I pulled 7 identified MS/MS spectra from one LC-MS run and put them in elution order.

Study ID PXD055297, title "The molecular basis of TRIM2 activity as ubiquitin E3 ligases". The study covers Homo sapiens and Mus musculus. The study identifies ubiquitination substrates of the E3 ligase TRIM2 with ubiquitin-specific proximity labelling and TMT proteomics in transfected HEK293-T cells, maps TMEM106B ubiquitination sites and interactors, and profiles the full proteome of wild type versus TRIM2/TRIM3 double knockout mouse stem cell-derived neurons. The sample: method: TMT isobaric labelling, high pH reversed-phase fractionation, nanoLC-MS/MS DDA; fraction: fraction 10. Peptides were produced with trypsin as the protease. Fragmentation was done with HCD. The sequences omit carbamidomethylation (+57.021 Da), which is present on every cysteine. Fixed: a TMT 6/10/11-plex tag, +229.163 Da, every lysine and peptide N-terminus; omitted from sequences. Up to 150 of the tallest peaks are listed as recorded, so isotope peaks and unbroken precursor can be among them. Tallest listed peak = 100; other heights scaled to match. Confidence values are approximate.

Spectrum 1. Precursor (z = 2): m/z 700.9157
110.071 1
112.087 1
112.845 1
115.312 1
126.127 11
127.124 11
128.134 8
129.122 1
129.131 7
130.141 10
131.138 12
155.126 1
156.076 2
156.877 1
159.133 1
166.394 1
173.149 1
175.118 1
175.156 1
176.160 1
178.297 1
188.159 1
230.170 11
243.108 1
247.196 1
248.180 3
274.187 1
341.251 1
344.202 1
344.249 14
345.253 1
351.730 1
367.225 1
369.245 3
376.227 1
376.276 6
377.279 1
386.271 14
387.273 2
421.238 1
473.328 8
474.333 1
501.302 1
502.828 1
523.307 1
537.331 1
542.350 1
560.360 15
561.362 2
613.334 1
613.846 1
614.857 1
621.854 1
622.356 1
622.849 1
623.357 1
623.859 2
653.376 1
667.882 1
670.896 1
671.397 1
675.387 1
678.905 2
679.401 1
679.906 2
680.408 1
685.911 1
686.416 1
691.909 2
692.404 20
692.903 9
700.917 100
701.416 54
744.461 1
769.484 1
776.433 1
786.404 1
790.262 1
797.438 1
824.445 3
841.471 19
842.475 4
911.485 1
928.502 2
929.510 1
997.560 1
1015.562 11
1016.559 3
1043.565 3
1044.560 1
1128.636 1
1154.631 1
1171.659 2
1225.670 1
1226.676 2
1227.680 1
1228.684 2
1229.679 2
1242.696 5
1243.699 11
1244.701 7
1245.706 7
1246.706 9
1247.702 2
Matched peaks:
| m/z | ion |
|---|---|
| 376.276 | y1 +K |
| 473.328 | y2 +P |
| 560.360 | y3 +S |
| 675.387 | y4 +D |
| 776.433 | y5 +T |
| 1015.562 | y8 +PAA |
| 386.271 | b1 +R |
| 841.471 | b6 |
| 421.238 | b6^2 |
| 928.502 | b7 +S |
| 542.350 | y3-H2O |
| 537.331 | b3-NH3 |
| 824.445 | b6-NH3 |
| 911.485 | b7-NH3 |
| 691.909 | precursor-H2O^2 |
| 692.404 | precursor-NH3^2 |
| 700.917 | precursor^2 |
| 112.087 | imm(R-NH3) |
| 230.170 | tag ion |
| 126.127 | reporter |
| 127.124 | reporter |
| 128.134 | reporter |
| 129.131 | reporter |
| 130.141 | reporter |
| 131.138 | reporter |
| 377.279 | y1 iso1 |
| 387.273 | b1 iso1 |
| 474.333 | y2 iso1 |
| 561.362 | y3 iso1 |
| 692.903 | precursor-NH3^2 iso1 |
| 701.416 | precursor^2 iso1 |
| 842.475 | b6 iso1 |
| 929.510 | b7 iso1 |
| 1016.559 | y8 iso1 |
Peptide: RPAATDSPK
P(correct): 0.99
Modified residues: only the fixed ones
Species: Mus musculus
Measured neutral mass: 1399.817 Da

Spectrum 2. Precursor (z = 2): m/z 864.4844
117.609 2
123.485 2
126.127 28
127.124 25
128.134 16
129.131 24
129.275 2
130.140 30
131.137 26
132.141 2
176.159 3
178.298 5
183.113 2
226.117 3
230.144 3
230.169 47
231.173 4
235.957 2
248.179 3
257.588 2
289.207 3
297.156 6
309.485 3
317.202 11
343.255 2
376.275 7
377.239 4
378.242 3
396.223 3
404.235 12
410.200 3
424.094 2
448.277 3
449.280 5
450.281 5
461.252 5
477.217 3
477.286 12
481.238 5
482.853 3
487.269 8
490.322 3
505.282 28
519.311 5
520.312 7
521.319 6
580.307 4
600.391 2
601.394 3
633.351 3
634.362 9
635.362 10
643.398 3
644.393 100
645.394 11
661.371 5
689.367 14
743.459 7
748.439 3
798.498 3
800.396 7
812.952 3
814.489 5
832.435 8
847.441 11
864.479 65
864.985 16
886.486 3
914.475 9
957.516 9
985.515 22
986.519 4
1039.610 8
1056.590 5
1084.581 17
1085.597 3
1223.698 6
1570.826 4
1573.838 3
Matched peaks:
| m/z | ion |
|---|---|
| 376.275 | y1 +K |
| 490.322 | y2 +N |
| 644.393 | y4 +PG |
| 743.459 | y5 +V |
| 1039.610 | y8 +PQA |
| 520.312 | y8^2 |
| 1223.698 | y10 +PS |
| 317.202 | b1 +S |
| 404.235 | b2 +S |
| 505.282 | b3 +T |
| 689.367 | b5 +PS |
| 914.475 | b7 +PQ |
| 985.515 | b8 +A |
| 1084.581 | b9 +V |
| 487.269 | b3-H2O |
| 289.207 | a1 |
| 477.286 | a3 |
| 661.371 | a5 |
| 886.486 | a7 |
| 957.516 | a8 |
| 1056.590 | a9 |
| 226.117 | int(PQ) |
| 297.156 | int(PQA) |
| 396.223 | int(PQAV) |
| 481.238 | int(PSPQA) |
| 580.307 | int(PSPQAV) |
| 230.169 | tag ion |
| 126.127 | reporter |
| 127.124 | reporter |
| 128.134 | reporter |
| 129.131 | reporter |
| 130.140 | reporter |
| 131.137 | reporter |
| 132.141 | reporter iso1 |
| 231.173 | tag ion iso1 |
| 645.394 | y4 iso1 |
| 986.519 | b8 iso1 |
Peptide: SSTPSPQAVPGNK
P(correct): 0.99
Modified residues: only the fixed ones
Species: Mus musculus
Measured neutral mass: 1726.954 Da

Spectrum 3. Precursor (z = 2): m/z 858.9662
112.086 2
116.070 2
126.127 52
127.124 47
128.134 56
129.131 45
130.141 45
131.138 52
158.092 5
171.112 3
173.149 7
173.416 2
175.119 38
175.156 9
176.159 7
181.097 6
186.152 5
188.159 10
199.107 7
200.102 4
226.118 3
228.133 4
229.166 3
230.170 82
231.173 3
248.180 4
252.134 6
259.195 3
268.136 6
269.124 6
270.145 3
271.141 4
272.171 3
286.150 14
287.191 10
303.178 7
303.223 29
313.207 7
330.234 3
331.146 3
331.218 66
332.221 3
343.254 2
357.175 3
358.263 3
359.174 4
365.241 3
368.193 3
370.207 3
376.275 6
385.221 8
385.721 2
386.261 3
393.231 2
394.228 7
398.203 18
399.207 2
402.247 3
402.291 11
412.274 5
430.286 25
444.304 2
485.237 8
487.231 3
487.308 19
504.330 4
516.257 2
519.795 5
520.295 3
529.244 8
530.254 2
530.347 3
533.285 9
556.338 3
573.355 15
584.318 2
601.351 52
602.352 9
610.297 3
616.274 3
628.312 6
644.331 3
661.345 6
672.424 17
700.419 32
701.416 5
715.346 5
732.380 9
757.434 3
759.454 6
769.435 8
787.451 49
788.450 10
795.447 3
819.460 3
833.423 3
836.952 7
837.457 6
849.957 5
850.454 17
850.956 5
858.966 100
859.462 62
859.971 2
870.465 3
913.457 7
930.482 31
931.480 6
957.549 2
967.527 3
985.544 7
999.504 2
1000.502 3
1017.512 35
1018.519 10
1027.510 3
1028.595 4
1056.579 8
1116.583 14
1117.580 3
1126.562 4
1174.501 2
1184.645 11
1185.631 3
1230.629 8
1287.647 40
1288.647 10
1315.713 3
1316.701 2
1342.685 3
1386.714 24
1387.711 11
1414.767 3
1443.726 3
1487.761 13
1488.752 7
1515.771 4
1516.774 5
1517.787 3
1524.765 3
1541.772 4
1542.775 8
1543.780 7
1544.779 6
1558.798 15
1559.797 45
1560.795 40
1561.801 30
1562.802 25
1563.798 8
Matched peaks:
| m/z | ion |
|---|---|
| 175.119 | y1 +R |
| 303.178 | y2 +Q |
| 402.247 | y3 +V |
| 533.285 | y4 +M |
| 661.345 | y5 +Q |
| 732.380 | y6 +A |
| 833.423 | y7 +T |
| 930.482 | y8 +P |
| 1017.512 | y9 +S |
| 1116.583 | y10 +V |
| 1230.629 | y11 +N |
| 1287.647 | y12 +G |
| 644.331 | y12^2 |
| 1386.714 | y13 +V |
| 331.218 | b1 +T |
| 430.286 | b2 +V |
| 487.308 | b3 +G |
| 601.351 | b4 +N |
| 700.419 | b5 +V |
| 787.451 | b6 +S |
| 985.544 | b8 +PT |
| 1056.579 | b9 +A |
| 1184.645 | b10 +Q |
| 1414.767 | b12 +MV |
| 158.092 | y1-NH3 |
| 286.150 | y2-NH3 |
| 385.221 | y3-NH3 |
| 516.257 | y4-NH3 |
| 913.457 | y8-NH3 |
| 999.504 | y9-H2O |
| 412.274 | b2-H2O |
| 584.318 | b4-NH3 |
| 769.435 | b6-H2O |
| 303.223 | a1 |
| 402.291 | a2 |
| 573.355 | a4 |
| 672.424 | a5 |
| 759.454 | a6 |
| 957.549 | a8 |
| 1028.595 | a9 |
| 849.957 | precursor-H2O^2 |
| 850.454 | precursor-NH3^2 |
| 858.966 | precursor^2 |
| 171.112 | int(PT-CO) |
| 181.097 | int(PT-H2O) |
| 199.107 | int(PT) |
| 200.102 | int(AQ) |
| 228.133 | int(VQ) |
| 252.134 | int(PTA-H2O) |
| 270.145 | int(PTA) |
| 271.141 | int(VGN) |
| 357.175 | int(SPTA) |
| 359.174 | int(QMV) |
| 370.207 | int(VGNV) |
| 398.203 | int(NVSP) |
| 487.231 | int(QMVQ) |
| 529.244 | int(PTAQM) |
| 628.312 | int(PTAQMV) |
| 112.086 | imm(R-NH3) |
| 230.170 | tag ion |
| 126.127 | reporter |
| 127.124 | reporter |
| 128.134 | reporter |
| 129.131 | reporter |
| 130.141 | reporter |
| 131.138 | reporter |
| 231.173 | tag ion iso1 |
| 332.221 | b1 iso1 |
| 399.207 | int(NVSP) iso1 |
| 602.352 | b4 iso1 |
| 701.416 | b5 iso1 |
| 788.450 | b6 iso1 |
| 850.956 | precursor-NH3^2 iso1 |
| 859.462 | precursor^2 iso1 |
| 859.971 | precursor^2 iso2 |
| 931.480 | y8 iso1 |
| 1000.502 | y9-H2O iso1 |
| 1018.519 | y9 iso1 |
| 1117.580 | y10 iso1 |
| 1288.647 | y12 iso1 |
| 1387.711 | y13 iso1 |
Peptide: TVGNVSPTAQMVQR
P(correct): 0.99
Modified residues: only the fixed ones
Species: Mus musculus
Measured neutral mass: 1715.918 Da

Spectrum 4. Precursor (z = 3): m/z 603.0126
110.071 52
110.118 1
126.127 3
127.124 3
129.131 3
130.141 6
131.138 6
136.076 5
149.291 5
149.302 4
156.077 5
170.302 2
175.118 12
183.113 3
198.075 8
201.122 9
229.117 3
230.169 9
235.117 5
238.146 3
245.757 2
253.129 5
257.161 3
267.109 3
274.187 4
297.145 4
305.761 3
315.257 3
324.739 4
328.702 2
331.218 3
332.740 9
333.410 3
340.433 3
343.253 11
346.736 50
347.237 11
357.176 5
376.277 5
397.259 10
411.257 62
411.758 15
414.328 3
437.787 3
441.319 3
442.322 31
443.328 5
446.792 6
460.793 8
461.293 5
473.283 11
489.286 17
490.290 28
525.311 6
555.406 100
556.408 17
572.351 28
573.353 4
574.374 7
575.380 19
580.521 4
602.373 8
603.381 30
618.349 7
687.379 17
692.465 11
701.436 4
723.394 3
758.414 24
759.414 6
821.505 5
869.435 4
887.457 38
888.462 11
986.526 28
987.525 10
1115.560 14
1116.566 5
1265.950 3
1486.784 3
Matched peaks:
| m/z | ion |
|---|---|
| 175.118 | y1 +R |
| 274.187 | y2 +V |
| 473.283 | y4 +AQ |
| 572.351 | y5 +V |
| 687.379 | y6 +D |
| 758.414 | y7 +A |
| 887.457 | y8 +E |
| 986.526 | y9 +V |
| 1115.560 | y10 +E |
| 343.253 | b1 +I |
| 442.322 | b2 +V |
| 555.406 | b3 +L |
| 692.465 | b4 +H |
| 346.736 | b4^2 |
| 821.505 | b5 +E |
| 411.257 | b5^2 |
| 460.793 | b6^2 +V |
| 525.311 | b7^2 +E |
| 618.349 | b9^2 +AD |
| 257.161 | y2-NH3 |
| 315.257 | a1 |
| 414.328 | a2 |
| 201.122 | int(EV-CO) |
| 229.117 | int(EV) |
| 267.109 | int(HE) |
| 357.176 | int(ADVA) |
| 110.071 | imm(H) |
| 230.169 | tag ion |
| 126.127 | reporter |
| 127.124 | reporter |
| 129.131 | reporter |
| 130.141 | reporter |
| 131.138 | reporter |
| 347.237 | b4^2 iso1 |
| 411.758 | b5^2 iso1 |
| 443.328 | b2 iso1 |
| 461.293 | b6^2 iso1 |
| 556.408 | b3 iso1 |
| 573.353 | y5 iso1 |
| 759.414 | y7 iso1 |
| 888.462 | y8 iso1 |
| 987.525 | y9 iso1 |
| 1116.566 | y10 iso1 |
Peptide: IVLHEVEADVAQVR
P(correct): 0.99
Modified residues: only the fixed ones
Measured neutral mass: 1806.016 Da

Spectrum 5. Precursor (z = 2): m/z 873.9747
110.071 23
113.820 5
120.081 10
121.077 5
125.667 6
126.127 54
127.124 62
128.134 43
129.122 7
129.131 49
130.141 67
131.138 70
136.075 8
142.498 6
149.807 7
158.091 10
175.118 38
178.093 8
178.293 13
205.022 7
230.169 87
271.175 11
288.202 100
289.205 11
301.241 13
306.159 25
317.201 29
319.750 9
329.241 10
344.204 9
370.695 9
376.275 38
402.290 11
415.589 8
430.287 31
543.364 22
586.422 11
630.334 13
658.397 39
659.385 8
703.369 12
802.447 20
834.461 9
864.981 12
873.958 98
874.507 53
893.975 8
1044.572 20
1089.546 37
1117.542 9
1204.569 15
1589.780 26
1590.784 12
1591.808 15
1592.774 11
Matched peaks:
| m/z | ion |
|---|---|
| 175.118 | y1 +R |
| 288.202 | y2 +L |
| 703.369 | y6 |
| 1089.546 | y10 |
| 1204.569 | y11 +D |
| 317.201 | b1 +S |
| 430.287 | b2 +L |
| 543.364 | b3 +L |
| 658.397 | b4 +D |
| 802.447 | b6 +SG |
| 1044.572 | b8 +LE |
| 158.091 | y1-NH3 |
| 271.175 | y2-NH3 |
| 402.290 | a2 |
| 230.169 | tag ion |
| 126.127 | reporter |
| 127.124 | reporter |
| 128.134 | reporter |
| 129.131 | reporter |
| 130.141 | reporter |
| 131.138 | reporter |
| 289.205 | y2 iso1 |
Peptide: SLLDSGLETAQDLR
P(correct): 0.99
Modified residues: only the fixed ones
Species: Mus musculus
Measured neutral mass: 1745.935 Da

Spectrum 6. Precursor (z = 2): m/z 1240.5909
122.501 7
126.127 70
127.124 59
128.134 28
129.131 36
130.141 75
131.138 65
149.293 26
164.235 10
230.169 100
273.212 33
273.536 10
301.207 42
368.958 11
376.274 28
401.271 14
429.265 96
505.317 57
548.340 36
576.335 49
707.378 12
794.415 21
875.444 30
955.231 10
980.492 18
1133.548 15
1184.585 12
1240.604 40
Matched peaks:
| m/z | ion |
|---|---|
| 376.274 | y1 +K |
| 505.317 | y2 +E |
| 707.378 | y4 +SD |
| 794.415 | y5 +S |
| 980.492 | y6 +W |
| 1184.585 | y8 +GF |
| 301.207 | b1 +A |
| 429.265 | b2 +Q |
| 576.335 | b3 +F |
| 875.444 | b6 +PSD |
| 1133.548 | b8 +EE |
| 273.212 | a1 |
| 401.271 | a2 |
| 548.340 | a3 |
| 230.169 | tag ion |
| 126.127 | reporter |
| 127.124 | reporter |
| 128.134 | reporter |
| 129.131 | reporter |
| 130.141 | reporter |
| 131.138 | reporter |
Peptide: AQFPSDEEYGFWSSDEK
P(correct): 0.99
Modified residues: only the fixed ones
Measured neutral mass: 2479.167 Da

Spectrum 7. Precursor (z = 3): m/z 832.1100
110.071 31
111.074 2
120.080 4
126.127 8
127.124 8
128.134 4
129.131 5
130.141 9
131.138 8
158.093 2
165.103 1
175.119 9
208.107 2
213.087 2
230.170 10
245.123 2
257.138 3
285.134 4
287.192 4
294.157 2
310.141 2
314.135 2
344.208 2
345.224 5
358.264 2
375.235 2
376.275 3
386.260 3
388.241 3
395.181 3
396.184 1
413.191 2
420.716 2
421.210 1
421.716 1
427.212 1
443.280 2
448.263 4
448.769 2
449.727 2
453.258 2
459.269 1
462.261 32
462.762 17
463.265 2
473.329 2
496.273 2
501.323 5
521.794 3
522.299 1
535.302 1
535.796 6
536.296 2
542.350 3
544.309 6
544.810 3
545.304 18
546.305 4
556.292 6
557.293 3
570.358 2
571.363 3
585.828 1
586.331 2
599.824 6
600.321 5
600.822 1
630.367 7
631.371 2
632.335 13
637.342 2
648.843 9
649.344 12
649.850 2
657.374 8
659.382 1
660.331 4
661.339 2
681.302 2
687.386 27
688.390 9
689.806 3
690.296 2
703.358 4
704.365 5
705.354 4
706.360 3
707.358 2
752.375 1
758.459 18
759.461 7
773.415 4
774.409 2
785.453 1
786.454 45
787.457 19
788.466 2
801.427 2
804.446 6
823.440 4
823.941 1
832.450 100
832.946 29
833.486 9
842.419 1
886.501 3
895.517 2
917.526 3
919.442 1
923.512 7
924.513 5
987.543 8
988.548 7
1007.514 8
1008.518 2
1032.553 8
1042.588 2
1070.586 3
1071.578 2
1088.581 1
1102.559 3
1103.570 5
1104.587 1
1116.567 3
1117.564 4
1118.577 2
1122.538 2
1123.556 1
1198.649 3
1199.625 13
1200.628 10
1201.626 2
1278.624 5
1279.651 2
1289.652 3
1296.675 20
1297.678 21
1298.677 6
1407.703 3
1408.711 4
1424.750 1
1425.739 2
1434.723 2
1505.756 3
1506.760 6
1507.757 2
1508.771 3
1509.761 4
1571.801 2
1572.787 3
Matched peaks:
| m/z | ion |
|---|---|
| 175.119 | y1 +R |
| 345.224 | y3 +AV |
| 545.304 | y5 +AE |
| 660.331 | y6 +D |
| 773.415 | y7 +L |
| 886.501 | y8 +L |
| 987.543 | y9 +T |
| 1199.625 | y11 +PD |
| 1296.675 | y12 +P |
| 648.843 | y12^2 |
| 1571.801 | y14 +FQ |
| 287.192 | b1 +G |
| 388.241 | b2 +T |
| 501.323 | b3 +I |
| 630.367 | b4 +E |
| 687.386 | b5 +G |
| 786.454 | b6 +V |
| 923.512 | b7 +H |
| 462.261 | b7^2 |
| 1070.586 | b8 +F |
| 535.796 | b8^2 |
| 1198.649 | b9 +Q |
| 599.824 | b9^2 |
| 158.093 | y1-NH3 |
| 1279.651 | y12-NH3 |
| 1407.703 | y13-NH3 |
| 704.365 | y13-NH3^2 |
| 453.258 | b7-H2O^2 |
| 473.329 | a3 |
| 758.459 | a6 |
| 895.517 | a7 |
| 1042.588 | a8 |
| 213.087 | int(PD) |
| 257.138 | int(HF-CO) |
| 285.134 | int(HF) |
| 294.157 | int(GVH) |
| 310.141 | int(PPD) |
| 314.135 | int(PDT) |
| 413.191 | int(HFQ) |
| 110.071 | imm(H) |
| 120.080 | imm(F) |
| 230.170 | tag ion |
| 126.127 | reporter |
| 127.124 | reporter |
| 128.134 | reporter |
| 129.131 | reporter |
| 130.141 | reporter |
| 131.138 | reporter |
| 111.074 | imm(H) iso1 |
| 462.762 | b7^2 iso1 |
| 463.265 | b7^2 iso2 |
| 536.296 | b8^2 iso1 |
| 546.305 | y5 iso1 |
| 600.321 | b9^2 iso1 |
| 600.822 | b9^2 iso2 |
| 631.371 | b4 iso1 |
| 649.344 | y12^2 iso1 |
| 649.850 | y12^2 iso2 |
| 661.339 | y6 iso1 |
| 688.390 | b5 iso1 |
| 759.461 | a6 iso1 |
| 787.457 | b6 iso1 |
| 788.466 | b6 iso2 |
| 924.513 | b7 iso1 |
| 988.548 | y9 iso1 |
| 1200.628 | y11 iso1 |
| 1201.626 | y11 iso2 |
| 1297.678 | y12 iso1 |
| 1298.677 | y12 iso2 |
| 1408.711 | y13-NH3 iso1 |
Peptide: GTIEGVHFQPPDTLLDAEAVR
P(correct): 0.99
Modified residues: only the fixed ones
Species: Mus musculus
Measured neutral mass: 2493.308 Da
Probably mixed in: NPDFHGYDSDPVVDVWNMR, charge 3, m/z 831.39; its peaks: b3 556.292, b4 703.358, y5 705.354, y7 919.442